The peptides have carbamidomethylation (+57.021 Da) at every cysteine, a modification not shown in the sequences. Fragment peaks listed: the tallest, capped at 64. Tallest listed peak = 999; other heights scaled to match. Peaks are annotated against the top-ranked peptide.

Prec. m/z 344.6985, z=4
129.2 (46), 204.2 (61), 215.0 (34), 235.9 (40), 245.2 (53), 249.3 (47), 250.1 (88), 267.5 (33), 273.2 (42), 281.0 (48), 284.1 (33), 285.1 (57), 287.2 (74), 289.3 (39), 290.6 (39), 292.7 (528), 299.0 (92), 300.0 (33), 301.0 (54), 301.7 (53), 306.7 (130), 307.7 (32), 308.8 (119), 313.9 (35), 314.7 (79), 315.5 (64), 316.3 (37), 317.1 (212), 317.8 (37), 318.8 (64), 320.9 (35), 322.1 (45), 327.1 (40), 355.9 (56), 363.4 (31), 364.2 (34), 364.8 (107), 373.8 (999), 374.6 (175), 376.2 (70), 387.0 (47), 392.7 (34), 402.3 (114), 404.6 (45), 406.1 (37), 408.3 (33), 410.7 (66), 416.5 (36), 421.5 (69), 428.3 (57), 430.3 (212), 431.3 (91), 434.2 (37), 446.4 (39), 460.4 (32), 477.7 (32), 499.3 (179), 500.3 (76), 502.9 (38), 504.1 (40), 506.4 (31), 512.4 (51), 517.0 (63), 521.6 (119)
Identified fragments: 317.1 y3 +LGK, 373.8 y7++, 430.3 y8++ +I, 299.0 y3-H2O, 499.3 b4-H2O, 500.3 b4-H2O M+1
Proposed peptide: ERCAIIKTSLGK
Conf.: very strong, 99%
Modified residues: only the fixed ones | Calculated monoisotopic mass: 1374.7653 Da | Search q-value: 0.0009 | Protein's organism: Gallus gallus | Precursor neutral mass: 1374.765 Da

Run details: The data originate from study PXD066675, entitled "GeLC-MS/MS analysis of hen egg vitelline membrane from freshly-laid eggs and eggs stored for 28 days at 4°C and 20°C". Taxonomy: Gallus gallus. Digestion was done with trypsin. MS/MS acquired on LTQ Orbitrap Velos. Fragment tolerance: 0.5 m/z.